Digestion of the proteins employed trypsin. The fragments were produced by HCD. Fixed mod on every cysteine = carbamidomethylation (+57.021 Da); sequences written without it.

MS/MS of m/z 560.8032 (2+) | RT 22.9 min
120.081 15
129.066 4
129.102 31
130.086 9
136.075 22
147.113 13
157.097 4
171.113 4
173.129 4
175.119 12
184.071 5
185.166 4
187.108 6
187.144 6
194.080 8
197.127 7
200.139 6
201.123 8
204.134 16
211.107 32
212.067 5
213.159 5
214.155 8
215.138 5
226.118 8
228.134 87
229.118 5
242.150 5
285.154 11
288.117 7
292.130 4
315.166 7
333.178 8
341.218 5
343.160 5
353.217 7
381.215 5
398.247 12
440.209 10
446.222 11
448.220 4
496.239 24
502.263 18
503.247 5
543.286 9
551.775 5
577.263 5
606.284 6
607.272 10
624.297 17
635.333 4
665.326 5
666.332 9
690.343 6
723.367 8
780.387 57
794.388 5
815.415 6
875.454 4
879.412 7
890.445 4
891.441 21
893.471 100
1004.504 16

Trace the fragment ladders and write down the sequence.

With a charge of 2+, the precursor at m/z 560.8032 amounts to 1119.592 Da as a neutral molecule.

With water plus a proton (19.018) as the starting point, the y ladder from the C-terminus reads:
y1 147.113: +128.095 = K
y2 204.134: +57.021 = G
y3 333.178: +129.044 = E
y4 496.239: +163.061 = Y
y5 624.297: +128.058 = Q
y6 723.367: +99.070 = V
y7 780.387: +57.020 = G
y8 893.471: +113.084 = L/I
Step from the last y ion to MH+: 227.13 = perhaps A + R, or L/I + N, or Q + V (order unknown)

b ladder, read from the N-terminal end, beginning with a proton (1.007):
b2 228.134: +227.127 = perhaps A + R, or L/I + N, or Q + V (order unknown)
b3 341.218: +113.084 = L/I

Sequence with mass gaps: <227.127>LGVQYEGK. L = Leu or Ile.

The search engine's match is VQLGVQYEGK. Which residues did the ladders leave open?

Gap 227.127 -> VQ (227.127)
The peptide's calculated mass is 1119.592 Da.

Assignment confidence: 99%
Fragment annotation: 147.113 (y1), 204.134 (y2), 333.178 (y3), 496.239 (y4), 624.297 (y5), 723.367 (y6), 780.387 (y7), 893.471 (y8), 228.134 (b2), 341.218 (b3), 129.102 (y1-H2O), 130.086 (y1-NH3), 187.108 (y2-NH3), 315.166 (y3-H2O), 606.284 (y5-H2O), 607.272 (y5-NH3), 875.454 (y8-H2O), 1004.504 (y9-NH3), 502.263 (y9-H2O^2+), 211.107 (b2-NH3), 381.215 (b4-NH3), 200.139 (a2), 157.097 (int(GV)), 171.113 (int(LG)), 214.155 (int(QL-CO)), 242.150 (int(QL)), 285.154 (int(GVQ)), 292.130 (int(QY)), 448.220 (int(GVQY)), 136.075 (imm Y)